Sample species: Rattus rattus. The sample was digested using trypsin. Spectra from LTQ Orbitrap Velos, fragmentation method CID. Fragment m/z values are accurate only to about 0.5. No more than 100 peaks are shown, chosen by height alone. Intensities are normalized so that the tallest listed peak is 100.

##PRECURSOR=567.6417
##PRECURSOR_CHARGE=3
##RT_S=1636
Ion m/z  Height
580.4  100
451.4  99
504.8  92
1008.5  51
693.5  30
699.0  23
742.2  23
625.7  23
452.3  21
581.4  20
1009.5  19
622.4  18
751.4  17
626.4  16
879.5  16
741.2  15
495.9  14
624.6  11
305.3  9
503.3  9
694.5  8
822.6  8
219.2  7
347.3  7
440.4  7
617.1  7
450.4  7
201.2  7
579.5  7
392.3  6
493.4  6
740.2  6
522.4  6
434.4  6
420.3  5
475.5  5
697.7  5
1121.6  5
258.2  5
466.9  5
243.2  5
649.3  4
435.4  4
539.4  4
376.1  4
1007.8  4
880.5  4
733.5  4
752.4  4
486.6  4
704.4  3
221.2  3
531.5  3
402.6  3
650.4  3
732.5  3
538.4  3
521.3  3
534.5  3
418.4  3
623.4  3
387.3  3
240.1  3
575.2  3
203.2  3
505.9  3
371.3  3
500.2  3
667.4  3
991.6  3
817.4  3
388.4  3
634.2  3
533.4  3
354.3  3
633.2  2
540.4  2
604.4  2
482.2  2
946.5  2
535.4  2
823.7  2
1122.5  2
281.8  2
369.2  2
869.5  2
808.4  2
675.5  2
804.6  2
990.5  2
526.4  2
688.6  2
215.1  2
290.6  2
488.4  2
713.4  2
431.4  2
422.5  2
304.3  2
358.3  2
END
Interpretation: [+304.2054]-STEEQELEK[+304.2054] (prob. 0.99)
PTMs: an iTRAQ 8-plex tag on the N-terminus and an iTRAQ 8-plex tag on K9
Elemental formula: C58[13C]14H121N17[15N]2O27
Matched intensity: 63%
Cleavages seen: 8 of 8
Order not shown by the fragments: none
Identified fragments: 451.4 [y1 +K[+304.2054]], 580.4 [y2 +E], 693.5 [y3 +L], 822.6 [y4 +E], 392.3 [b1 +[+304.2054]-S], 493.4 [b2 +T], 622.4 [b3 +E], 751.4 [b4 +E], 879.5 [b5 +Q], 1008.5 [b6 +E], 504.8 [b6++], 1121.6 [b7 +L], 625.7 [b8++ +E], 434.4 [y1-NH3], 675.5 [y3-H2O], 604.4 [b3-H2O], 495.9 [b6-H2O++], 452.3 [y1 iso1], 581.4 [y2 iso1], 623.4 [b3 iso1], 694.5 [y3 iso1], 752.4 [b4 iso1], 823.7 [y4 iso1], 880.5 [b5 iso1], 1009.5 [b6 iso1], 1122.5 [b7 iso1]